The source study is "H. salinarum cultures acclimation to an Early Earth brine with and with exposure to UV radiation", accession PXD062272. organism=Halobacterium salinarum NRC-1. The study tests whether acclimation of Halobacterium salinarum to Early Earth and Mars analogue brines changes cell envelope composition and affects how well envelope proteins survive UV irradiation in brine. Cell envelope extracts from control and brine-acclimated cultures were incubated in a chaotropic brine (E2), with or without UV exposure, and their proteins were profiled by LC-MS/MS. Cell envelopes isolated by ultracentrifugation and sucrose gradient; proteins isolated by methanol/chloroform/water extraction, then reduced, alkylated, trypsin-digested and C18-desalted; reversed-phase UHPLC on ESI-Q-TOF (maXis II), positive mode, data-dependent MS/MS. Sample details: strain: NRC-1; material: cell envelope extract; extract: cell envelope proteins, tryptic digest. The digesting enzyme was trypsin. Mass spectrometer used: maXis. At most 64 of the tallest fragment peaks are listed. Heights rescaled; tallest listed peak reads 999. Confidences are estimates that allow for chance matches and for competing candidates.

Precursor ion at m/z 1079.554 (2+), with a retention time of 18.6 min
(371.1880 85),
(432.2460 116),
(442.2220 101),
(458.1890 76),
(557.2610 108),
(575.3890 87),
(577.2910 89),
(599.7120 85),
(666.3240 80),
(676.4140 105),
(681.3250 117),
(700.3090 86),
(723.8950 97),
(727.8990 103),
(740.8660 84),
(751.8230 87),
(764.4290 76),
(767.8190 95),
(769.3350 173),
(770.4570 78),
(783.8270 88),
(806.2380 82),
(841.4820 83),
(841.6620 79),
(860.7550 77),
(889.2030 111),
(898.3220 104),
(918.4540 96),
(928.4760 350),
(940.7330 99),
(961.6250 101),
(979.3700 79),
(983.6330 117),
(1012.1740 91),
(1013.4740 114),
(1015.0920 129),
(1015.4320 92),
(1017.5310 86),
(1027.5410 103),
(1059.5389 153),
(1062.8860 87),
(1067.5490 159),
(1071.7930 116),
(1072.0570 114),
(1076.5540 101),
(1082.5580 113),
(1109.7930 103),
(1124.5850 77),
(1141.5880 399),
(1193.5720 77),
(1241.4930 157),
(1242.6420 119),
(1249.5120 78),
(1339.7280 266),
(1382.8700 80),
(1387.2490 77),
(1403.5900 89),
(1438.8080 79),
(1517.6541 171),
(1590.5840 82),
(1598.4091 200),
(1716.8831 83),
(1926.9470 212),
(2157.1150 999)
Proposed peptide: VGDAVDYVVVNVSSPNTPGLR
Certainty: strong
Modifications: none
Chemical formula: C94H152N26O32
Calculated monoisotopic mass: 2157.1066 Da
Explained intensity: 22%
Protein's organism: Halobacterium salinarum
Fragment annotation: 371.1880 int. VSSP | 442.2220 b5 | 557.2610 b6 | 918.4540 b9 | 928.4760 y9 | 1017.5310 b10 | 1027.5410 y10 | 1124.5850 y11-NH3 | 1141.5880 y11 | 1339.7280 y13 | 1438.8080 y14 | 1716.8831 y16